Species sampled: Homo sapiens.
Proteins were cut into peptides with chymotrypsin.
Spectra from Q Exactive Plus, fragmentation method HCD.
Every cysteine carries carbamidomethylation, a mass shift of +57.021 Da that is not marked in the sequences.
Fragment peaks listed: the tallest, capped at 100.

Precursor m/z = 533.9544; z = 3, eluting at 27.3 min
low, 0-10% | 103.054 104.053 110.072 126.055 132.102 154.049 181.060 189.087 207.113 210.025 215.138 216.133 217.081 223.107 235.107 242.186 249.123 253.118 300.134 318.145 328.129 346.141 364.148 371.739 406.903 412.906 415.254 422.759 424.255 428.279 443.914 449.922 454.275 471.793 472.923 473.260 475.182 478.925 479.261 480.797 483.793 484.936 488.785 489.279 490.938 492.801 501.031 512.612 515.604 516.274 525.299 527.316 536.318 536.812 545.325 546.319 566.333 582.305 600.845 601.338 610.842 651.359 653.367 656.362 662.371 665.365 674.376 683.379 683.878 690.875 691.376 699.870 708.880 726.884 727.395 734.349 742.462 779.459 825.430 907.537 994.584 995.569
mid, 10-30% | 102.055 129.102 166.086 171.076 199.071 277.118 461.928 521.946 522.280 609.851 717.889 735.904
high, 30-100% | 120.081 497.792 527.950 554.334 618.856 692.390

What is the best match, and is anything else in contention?
ESFEISKKRNKSF - 99%

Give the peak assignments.
102.055: a1, 120.081: Imm-F, 166.086: y1, 189.087: a2, 199.071: b2-H2O, 216.133: int(SK), 217.081: b2, 235.107: y2-H2O, 249.123: int(FE-CO), 253.118: y2, 277.118: int(FE), 346.141: b3-H2O, 364.148: b3, 412.906: y10+++, 454.275: y7++, 461.928: y11+++, 475.182: b4-H2O, 488.785: y8-H2O++, 489.279: y8-NH3++, 490.938: y12+++, 497.792: y8++, 527.950: precursor-H2O+++, 545.325: y9-H2O++, 554.334: y9++, 609.851: y10-H2O++, 618.856: y10++, 651.359: y5, 665.365: b11-H2O++, 674.376: b11++, 683.379: y11-H2O++, 683.878: y11-NH3++, 692.390: y11++, 708.880: b12-H2O++, 717.889: b12++, 727.395: y12-NH3++, 735.904: y12++, 779.459: y6, 907.537: y7, 994.584: y8